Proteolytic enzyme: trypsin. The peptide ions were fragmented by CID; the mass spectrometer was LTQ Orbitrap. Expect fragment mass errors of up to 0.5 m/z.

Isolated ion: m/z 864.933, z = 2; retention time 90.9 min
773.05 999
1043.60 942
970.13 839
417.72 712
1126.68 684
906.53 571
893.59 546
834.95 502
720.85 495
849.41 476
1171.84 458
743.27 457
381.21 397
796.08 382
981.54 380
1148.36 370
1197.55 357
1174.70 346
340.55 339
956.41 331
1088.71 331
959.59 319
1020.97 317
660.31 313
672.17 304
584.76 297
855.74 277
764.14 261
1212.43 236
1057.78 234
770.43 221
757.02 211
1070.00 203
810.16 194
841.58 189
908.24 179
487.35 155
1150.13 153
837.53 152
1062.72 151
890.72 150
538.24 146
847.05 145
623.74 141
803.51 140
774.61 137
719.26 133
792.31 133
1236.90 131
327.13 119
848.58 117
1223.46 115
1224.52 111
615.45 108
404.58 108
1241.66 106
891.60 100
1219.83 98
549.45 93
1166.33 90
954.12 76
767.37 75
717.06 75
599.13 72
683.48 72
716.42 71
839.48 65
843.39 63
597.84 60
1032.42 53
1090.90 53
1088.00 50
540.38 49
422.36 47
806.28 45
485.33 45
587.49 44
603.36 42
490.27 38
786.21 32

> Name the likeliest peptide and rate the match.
{"MASEIAGLDAFEIFSK": "99%"}

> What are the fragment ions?
m/z 381.21: y3
m/z 603.36: b6
m/z 660.31: b7
m/z 720.85: y13^2+
m/z 764.14: y14^2+
m/z 770.43: y6
m/z 841.58: y7
m/z 855.74: precursor-18^2+
m/z 956.41: y8
m/z 959.59: b10
m/z 1126.68: y10
m/z 1197.55: y11

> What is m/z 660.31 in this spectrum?
m/z 660.31, ion b7, the first 7 residues (MASEIAG), charge 1+.

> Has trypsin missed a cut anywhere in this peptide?
Count: 0.

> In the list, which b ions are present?
b6, b7 and b10.

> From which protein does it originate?
SufE family protein (HB770_07320, A0A2L1CWG8, Rhizobium leguminosarum), residues 93 to 108.